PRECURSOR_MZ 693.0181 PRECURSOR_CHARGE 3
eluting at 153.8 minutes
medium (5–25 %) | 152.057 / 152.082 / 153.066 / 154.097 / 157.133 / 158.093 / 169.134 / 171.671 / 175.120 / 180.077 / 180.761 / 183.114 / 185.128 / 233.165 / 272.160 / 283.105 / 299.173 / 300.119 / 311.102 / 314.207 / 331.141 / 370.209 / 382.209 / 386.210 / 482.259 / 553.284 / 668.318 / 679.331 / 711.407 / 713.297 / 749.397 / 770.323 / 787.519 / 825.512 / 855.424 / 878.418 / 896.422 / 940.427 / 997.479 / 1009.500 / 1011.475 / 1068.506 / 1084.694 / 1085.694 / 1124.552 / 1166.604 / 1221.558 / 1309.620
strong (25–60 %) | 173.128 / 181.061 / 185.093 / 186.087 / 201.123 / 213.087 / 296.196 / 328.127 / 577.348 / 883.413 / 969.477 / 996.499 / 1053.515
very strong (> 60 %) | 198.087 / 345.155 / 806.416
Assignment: TGLAQYFDLVYGGDAFALR
Match confidence: fairly confident, 90%
Modified residues: none; Formula: C97H141N23O28; Calculated monoisotopic mass: 2076.0316 Da; Precursor error: +0.4 ppm; Share of listed intensity explained: 19%; Backbone bonds with an ion: 8 of 18; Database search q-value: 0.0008; Protein match: Phosphoglycolate phosphatase (cbbZ2, Q1LIH7); Position in protein: 147-165; Order not shown by the fragments: T1-L3, A4-D8, G13-D14, A15-L18
Identified fragments: 175.120: y1 | 577.348: y5 | 749.397: y7 | 806.416: y8 | 969.477: y9 | 272.160: b3 | 896.422: b8 | 1009.500: b9 | 158.093: y1-NH3 | 878.418: b8-H2O

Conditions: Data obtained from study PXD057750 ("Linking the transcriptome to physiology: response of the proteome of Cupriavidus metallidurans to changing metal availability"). Taxon: Cupriavidus metallidurans CH34. Sample details: medium: Tris-buffered mineral salt medium with sodium gluconate. Proteins were digested with trypsin. The fragmentation method was HCD, and the measurements were made on Orbitrap Exploris 480.